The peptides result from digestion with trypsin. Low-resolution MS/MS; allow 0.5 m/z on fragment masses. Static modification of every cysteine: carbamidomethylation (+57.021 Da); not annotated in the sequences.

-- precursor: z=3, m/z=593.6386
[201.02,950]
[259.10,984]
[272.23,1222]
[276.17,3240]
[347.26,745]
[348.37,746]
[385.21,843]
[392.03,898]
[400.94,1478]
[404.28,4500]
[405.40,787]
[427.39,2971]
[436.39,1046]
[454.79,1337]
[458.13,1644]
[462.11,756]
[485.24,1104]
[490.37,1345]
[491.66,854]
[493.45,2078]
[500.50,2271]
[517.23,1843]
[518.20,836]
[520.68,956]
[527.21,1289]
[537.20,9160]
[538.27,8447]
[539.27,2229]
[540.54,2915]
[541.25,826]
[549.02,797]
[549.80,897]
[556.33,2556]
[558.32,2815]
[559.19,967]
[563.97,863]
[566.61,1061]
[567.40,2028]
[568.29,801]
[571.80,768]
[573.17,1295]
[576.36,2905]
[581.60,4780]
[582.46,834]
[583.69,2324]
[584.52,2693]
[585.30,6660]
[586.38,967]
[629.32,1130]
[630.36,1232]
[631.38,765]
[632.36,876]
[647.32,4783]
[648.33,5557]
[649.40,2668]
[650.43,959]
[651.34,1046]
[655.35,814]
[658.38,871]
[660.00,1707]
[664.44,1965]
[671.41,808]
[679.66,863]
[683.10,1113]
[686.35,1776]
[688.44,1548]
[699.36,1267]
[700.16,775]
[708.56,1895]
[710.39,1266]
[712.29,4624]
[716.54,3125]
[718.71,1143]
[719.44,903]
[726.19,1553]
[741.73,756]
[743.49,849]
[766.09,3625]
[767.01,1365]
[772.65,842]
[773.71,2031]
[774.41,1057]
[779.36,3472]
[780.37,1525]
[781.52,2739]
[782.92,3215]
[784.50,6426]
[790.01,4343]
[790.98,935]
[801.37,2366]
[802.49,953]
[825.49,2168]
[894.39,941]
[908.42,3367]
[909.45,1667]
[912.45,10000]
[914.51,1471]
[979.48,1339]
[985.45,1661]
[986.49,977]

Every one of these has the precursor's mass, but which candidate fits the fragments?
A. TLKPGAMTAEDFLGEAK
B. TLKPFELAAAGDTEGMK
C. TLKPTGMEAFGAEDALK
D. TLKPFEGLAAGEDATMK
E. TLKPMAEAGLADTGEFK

TLKPGAMTAEDFLGEAK, candidate A. Matched b and y ions stand at 23 for A, 5 for B, 5 for C, 5 for D and 8 for E.

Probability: 99%
Fragment annotation: 347.26 is y3, 400.94 is b8++, 404.28 is y4, 405.40 is y4 isotope, 436.39 is b9++, 454.79 is y8++, 490.37 is y9++, 517.23 is y5, 518.20 is y5 isotope, 558.32 is b11++, 664.44 is y6, 688.44 is b13++, 699.36 is b7, 779.36 is y7, 780.37 is y7 isotope, 781.52 is b15++, 782.92 is y15++, 908.42 is y8, 909.45 is y8 isotope, 979.48 is y9